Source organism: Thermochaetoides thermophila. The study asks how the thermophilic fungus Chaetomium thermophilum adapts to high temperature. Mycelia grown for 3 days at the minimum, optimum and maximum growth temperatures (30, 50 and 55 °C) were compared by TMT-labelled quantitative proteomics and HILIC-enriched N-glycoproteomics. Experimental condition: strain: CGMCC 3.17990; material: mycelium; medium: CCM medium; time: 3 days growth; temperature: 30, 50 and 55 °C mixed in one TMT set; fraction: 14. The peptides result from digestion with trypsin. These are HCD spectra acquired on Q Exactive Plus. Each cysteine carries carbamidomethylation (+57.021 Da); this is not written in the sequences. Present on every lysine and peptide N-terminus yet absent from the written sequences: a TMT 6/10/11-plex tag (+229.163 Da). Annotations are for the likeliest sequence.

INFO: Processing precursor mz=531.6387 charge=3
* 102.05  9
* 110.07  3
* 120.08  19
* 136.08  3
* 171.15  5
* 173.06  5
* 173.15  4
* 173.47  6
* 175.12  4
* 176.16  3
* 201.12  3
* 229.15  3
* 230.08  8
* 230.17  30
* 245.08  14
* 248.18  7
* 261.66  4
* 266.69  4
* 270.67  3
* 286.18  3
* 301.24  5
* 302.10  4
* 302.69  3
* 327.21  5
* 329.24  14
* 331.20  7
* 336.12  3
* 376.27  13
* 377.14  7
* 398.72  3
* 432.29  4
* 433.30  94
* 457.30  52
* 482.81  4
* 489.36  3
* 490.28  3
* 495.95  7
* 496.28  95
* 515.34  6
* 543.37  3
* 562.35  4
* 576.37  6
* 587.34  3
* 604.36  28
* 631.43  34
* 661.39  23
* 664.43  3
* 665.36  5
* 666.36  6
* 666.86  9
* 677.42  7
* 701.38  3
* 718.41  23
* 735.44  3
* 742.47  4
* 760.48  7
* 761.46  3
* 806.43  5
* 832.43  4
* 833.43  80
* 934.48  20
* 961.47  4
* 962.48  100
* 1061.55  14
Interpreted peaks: no ion series assigned
Match: no peptide assigned
Precursor neutral mass: 1591.894 Da